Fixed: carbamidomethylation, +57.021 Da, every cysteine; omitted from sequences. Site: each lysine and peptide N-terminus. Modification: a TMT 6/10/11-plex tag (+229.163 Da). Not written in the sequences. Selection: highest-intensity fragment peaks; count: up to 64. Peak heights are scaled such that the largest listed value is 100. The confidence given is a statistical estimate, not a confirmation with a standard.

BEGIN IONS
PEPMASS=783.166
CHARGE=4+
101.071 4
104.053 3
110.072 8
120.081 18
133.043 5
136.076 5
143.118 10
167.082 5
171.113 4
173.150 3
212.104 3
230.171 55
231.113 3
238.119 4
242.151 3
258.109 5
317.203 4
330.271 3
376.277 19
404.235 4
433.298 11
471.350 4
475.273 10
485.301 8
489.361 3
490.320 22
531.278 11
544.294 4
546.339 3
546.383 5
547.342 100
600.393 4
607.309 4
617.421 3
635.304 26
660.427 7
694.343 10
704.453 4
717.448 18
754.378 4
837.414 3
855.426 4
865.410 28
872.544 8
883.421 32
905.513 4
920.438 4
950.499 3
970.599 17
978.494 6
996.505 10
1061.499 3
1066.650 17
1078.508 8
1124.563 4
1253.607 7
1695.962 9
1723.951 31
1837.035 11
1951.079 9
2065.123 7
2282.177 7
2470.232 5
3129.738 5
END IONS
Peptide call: SSACFTLQELKLNNCGMGIGGGK (high, 99%)
PTMs: only the fixed ones | Matched intensity: 76% | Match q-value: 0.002 | From protein: Ran GTPase-activating protein 1 (RANGAP1, P46060) | Species: Homo sapiens | Neutral mass: 3128.635 Da | Order not fixed by the main ion series: F5-T6, L10-K11
Ion assignments: 376.277 y1 | 433.298 y2 | 490.320 y3 | 547.342 y4 | 660.427 y5 | 717.448 y6 | 905.513 y8 | 317.203 b1 | 404.235 b2 | 475.273 b3 | 635.304 b4 | 883.421 b6 | 996.505 b7 | 1124.563 b8 | 1253.607 b9 | 1723.951 b11 | 1837.035 b12 | 1951.079 b13 | 2065.123 b14 | 2282.177 b16 | 2470.232 b18 | 865.410 b6-H2O | 978.494 b7-H2O | 607.309 a4 | 855.426 a6 | 1695.962 a11 | 143.118 GI-CO internal | 171.113 GI internal | 242.151 LQ internal | 258.109 QE internal | 471.350 LK internal | 600.393 ELK internal | 101.071 imm Q | 104.053 imm M | 120.081 imm F | 133.043 imm C(cam) | 230.171 whole tag

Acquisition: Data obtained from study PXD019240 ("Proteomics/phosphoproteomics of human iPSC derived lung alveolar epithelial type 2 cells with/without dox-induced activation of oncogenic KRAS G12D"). Sample: Homo sapiens. Sample details: strain: iPSC line with NKX2-1 GFP and SFTPC tdTomato reporters; material: iPSC-derived alveolar epithelial type 2 cells; genotype: doxycycline-inducible KRAS G12D in AAVS1; extract: whole proteome; tmt mix: doxycycline vs vehicle. Protease used: trypsin. Data acquired on Q Exactive HF-X. These are deconvoluted peaks, so an ion of higher charge, the precursor included, can appear at its 1+ m/z.